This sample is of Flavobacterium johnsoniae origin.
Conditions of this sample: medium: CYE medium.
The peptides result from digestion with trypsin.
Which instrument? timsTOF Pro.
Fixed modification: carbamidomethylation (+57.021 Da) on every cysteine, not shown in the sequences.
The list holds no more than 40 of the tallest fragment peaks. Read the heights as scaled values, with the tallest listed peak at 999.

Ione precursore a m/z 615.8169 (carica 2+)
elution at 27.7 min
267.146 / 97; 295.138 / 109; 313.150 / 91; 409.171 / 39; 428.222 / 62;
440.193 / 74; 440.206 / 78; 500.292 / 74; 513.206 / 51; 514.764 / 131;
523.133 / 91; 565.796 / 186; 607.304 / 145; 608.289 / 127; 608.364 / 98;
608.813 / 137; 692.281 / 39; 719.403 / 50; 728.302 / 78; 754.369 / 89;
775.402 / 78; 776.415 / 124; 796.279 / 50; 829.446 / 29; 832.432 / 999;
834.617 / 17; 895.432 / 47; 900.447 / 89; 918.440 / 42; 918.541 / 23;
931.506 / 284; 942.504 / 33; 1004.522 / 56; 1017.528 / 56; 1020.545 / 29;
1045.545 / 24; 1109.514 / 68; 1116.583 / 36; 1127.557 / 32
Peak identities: y8 (832.432); y9 (931.506); parent-17^2 (607.304); y10-17^2 (514.764); y7 (775.402); y11 (1116.583); y10 (1045.545)
Top hit: NANVGGALQMQK - 0.90
Modified residues: none
Chemical formula: C50H87N17O17S
Calculated monoisotopic mass: 1229.6187 Da
Backbone bonds with an ion: 5 of 11
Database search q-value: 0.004
Source protein: TonB-dependent siderophore receptor (Fjoh_4221, A5FC34)
Position in protein: 593-604
Cleavage: one end was not made by the enzyme